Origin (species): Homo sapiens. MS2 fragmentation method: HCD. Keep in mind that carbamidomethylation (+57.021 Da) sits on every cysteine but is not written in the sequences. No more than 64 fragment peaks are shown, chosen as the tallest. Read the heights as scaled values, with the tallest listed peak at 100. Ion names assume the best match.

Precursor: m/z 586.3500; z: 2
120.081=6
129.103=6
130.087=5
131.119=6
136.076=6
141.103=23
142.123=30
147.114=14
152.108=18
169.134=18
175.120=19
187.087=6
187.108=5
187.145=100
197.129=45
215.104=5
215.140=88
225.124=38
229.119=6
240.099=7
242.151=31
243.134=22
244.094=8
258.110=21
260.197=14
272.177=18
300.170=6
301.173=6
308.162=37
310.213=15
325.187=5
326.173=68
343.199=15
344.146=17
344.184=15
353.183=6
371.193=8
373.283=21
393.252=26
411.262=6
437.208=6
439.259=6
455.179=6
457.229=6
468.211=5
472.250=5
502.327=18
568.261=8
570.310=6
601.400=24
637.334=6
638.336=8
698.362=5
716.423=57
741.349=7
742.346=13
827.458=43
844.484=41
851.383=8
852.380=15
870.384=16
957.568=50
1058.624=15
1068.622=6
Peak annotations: 147.114 y1 +K, 260.197 y2 +L, 373.283 y3 +L, 502.327 y4 +E, 601.400 y5 +V, 716.423 y6 +D, 844.484 y7 +Q, 957.568 y8 +L, 1058.624 y9 +T, 215.140 b2 +LT, 129.103 y1-18, 130.087 y1-17, 827.458 y7-17, 197.129 b2-18, 310.213 b3-18, 439.259 b4-17, 187.145 a2, 187.108 internal-DV-28, 215.104 internal-DV, 225.124 internal-EL-18, 229.119 internal-VE, 242.151 internal-LQ, 243.134 internal-EL, 244.094 internal-QD, 325.187 internal-TLQ-18, 343.199 internal-TLQ, 344.146 internal-DVE, 457.229 internal-DVEL
Peptide call: LTLQDVELLK, 0.99
Modified residues: none; Formula: C53H94N12O17; Calculated mass: 1170.6860 Da; Error: -0.5 ppm; Backbone bonds with an ion: 9 of 9; Protein: E3 ubiquitin-protein ligase TRIM32 (TRIM32, Q13049); Position in protein: 273-282; Organism: Homo sapiens; Precursor neutral mass: 1170.685 Da; Order not fixed by the main ion series: none